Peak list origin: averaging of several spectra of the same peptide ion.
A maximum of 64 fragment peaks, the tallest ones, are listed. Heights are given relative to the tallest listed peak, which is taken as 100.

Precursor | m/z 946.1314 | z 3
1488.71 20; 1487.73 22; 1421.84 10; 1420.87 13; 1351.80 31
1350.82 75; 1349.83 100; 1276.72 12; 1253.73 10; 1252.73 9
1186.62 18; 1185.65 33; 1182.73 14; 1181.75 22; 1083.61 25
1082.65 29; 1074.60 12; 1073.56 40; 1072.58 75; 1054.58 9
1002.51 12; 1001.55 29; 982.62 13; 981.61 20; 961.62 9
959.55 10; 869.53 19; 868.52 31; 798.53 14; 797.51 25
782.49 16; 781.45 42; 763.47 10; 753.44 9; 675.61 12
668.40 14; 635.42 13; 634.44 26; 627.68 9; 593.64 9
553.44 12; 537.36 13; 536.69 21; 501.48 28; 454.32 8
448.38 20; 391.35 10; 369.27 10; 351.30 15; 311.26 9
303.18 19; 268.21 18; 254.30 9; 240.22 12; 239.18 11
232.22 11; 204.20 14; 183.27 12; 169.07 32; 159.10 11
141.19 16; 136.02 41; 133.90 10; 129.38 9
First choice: THAEDGGLYGAIC(cam)AAPAVTLAYWGMLK (99%)
Order taken from the database: T1-H2, A3-G7, Y9-G10, C13-A14, M25-K27
Interpreted peaks:
m/z 136.02: Imm-Y
m/z 159.10: Imm-W
m/z 239.18: b2
m/z 391.35: y3
m/z 448.38: y4
m/z 501.48: b10^2
m/z 593.64: b12^2
m/z 634.44: y5
m/z 635.42: y5 iso1
m/z 668.40: b7
m/z 675.61: y12^2
m/z 753.44: a8
m/z 763.47: b8-H2O
m/z 781.45: b8
m/z 782.49: b8 iso1
m/z 797.51: y6
m/z 798.53: y6 iso1
m/z 868.52: y7
m/z 869.53: y7 iso1
m/z 981.61: y8
m/z 982.62: y8 iso1
m/z 1001.55: b10
m/z 1002.51: b10 iso1
m/z 1054.58: b11-H2O
m/z 1072.58: b11
m/z 1073.56: b11 iso1
m/z 1082.65: y9
m/z 1181.75: y10
m/z 1182.73: y10 iso1
m/z 1185.65: b12
m/z 1186.62: b12 iso1
m/z 1252.73: y11
m/z 1349.83: y12
m/z 1350.82: y12 iso1
m/z 1420.87: y13
m/z 1421.84: y13 iso1
m/z 1487.73: b15
m/z 1488.71: b15 iso1

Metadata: The biological material was derived from Zea mays. MS2 fragmentation method: HCD. Low-resolution MS/MS; allow 0.5 m/z on fragment masses.